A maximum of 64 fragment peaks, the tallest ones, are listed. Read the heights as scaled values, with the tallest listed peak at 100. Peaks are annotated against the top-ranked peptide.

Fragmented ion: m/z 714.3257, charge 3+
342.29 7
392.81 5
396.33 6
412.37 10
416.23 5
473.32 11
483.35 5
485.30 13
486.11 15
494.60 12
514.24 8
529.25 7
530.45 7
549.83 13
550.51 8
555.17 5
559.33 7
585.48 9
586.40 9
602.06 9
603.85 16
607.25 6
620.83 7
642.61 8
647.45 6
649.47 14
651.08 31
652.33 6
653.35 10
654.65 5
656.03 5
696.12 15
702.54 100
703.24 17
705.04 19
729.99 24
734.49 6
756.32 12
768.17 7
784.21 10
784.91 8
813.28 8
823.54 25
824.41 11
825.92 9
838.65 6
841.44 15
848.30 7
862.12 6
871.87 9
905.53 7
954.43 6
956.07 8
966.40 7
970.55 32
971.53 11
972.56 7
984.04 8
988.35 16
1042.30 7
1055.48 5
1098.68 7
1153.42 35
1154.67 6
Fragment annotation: y4 at 473.32 | y5 at 586.40 | y6^2 at 342.29 | y7 at 784.21 | y8 at 841.44 | y9 at 988.35 | y10^2 at 530.45 | b5 at 555.17 | b8 at 768.17 | b13 at 1153.42 | b16^2 at 729.99 | b21^2 at 984.04 | y9-H2O at 970.55 | y11-H2O^2 at 549.83 | y12-H2O^2 at 585.48 | y16-H2O^2 at 756.32 | b6-H3PO4 at 514.24 | b13-H3PO4 at 1055.48 | b14-H3PO4^2 at 602.06 | b18-H2O^2 at 825.92 | b14^2 or b7-H2O at 651.08 | y9-H2O M+1 at 971.53
Matches:
1. DTNS(+79.97)GGGVDAAGAFGTPIANIR: 60%
2. DT(+79.97)NSGGGVDAAGAFGTPIANIR: 35%
The doubt is over which residue is modified.

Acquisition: Conditions of this sample: organism: Chlamydomonas reinhardtii; material: cells; genotype: wild type; medium: photoautotrophic, nitrogen-deficient, air with 5% CO2. Digested with trypsin. Instrument used: LTQ Orbitrap. Fragment m/z values are accurate only to about 0.5.